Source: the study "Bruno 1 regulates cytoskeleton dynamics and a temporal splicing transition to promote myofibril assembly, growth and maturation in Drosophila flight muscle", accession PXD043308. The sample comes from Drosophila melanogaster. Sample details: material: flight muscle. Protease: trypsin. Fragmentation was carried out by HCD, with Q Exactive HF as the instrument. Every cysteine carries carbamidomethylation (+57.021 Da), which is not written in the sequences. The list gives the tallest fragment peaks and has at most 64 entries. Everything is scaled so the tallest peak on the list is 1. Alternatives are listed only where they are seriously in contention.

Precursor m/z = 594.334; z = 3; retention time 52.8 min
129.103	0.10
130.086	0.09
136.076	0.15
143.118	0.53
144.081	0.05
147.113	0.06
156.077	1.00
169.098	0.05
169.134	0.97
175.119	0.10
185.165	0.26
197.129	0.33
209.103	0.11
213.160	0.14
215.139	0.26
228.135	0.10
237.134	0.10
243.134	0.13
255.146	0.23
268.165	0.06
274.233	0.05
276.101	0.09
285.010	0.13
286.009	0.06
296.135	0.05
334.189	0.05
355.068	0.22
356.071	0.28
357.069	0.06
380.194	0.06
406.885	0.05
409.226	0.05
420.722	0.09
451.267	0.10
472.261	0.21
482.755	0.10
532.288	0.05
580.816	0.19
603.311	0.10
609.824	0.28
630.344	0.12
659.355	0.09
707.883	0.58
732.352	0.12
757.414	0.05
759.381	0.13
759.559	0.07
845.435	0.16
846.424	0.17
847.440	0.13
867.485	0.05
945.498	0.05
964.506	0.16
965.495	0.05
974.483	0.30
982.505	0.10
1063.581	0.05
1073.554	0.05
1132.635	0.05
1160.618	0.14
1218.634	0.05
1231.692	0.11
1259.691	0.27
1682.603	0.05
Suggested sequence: GIPVPVHVDRPYPVVH (0.99)
Elemental formula: C84H129N23O20; Share of listed intensity explained: 38%; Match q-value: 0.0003; From protein: HL02234p (Vajk3, Q9V3Z9); Residues: 123-138; Precursor neutral mass: 1779.980 Da; Specificity: one end was not made by the enzyme; Stretches of unproven order: G1-P3, H7-V8, R10-Y12, P13-V14
Labelled peaks: y1 = 156.077 | y12^2+ = 707.883 | a2 = 143.118 | y10^2+ = 609.824 | y2 = 255.146 | y8-H2O = 964.506 | immonium Y = 136.076 | y4 = 451.267 | y2-H2O = 237.134 | y8-H2O^2+ = 482.755 | y8 = 982.505 | y11^2+ = 659.355 | b3 = 268.165 | y7 = 867.485 | y8-NH3 = 965.495 | y13^2+ = 757.414 | y9-H2O = 1063.581 | y10 = 1218.634 | y9-H2O^2+ = 532.288 | int. PVH = 334.189